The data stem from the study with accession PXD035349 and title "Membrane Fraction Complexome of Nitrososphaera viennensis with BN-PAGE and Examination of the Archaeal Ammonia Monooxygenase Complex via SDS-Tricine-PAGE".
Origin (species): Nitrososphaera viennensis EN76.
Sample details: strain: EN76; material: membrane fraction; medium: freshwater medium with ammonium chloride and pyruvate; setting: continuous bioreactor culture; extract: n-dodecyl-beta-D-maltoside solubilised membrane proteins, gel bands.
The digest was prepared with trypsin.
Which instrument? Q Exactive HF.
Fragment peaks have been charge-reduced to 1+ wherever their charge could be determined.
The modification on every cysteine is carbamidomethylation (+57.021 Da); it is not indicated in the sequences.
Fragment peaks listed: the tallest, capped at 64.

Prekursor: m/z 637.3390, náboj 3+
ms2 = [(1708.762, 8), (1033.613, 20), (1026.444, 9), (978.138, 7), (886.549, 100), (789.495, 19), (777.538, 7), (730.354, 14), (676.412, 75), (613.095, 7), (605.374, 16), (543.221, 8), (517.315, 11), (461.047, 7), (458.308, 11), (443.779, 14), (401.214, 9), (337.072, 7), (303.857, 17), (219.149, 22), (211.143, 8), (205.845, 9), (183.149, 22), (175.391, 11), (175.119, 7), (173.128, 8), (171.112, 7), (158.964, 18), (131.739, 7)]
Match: VAQGVGM[Oxidation]AM[Oxidation]FPIAFGIIR, 99%
Modifications: oxidation on M7 and oxidation on M9
Calculated mass: 1908.9954 Da
Mass error: -0.1 ppm
Protein: Major facilitator superfamily transporter (NVIE_014470, A0A060HJI2)
Position in protein: 111-128
Labelled peaks: b2 = 171.112; y1 = 175.119; int PI-CO = 183.149; int PI = 211.143; y8 2+ = 443.779; y4 = 458.308; y9 2+ = 517.315; y5 = 605.374; y6 = 676.412; b8 = 730.354; y7 = 789.495; y8 = 886.549; y9 = 1033.613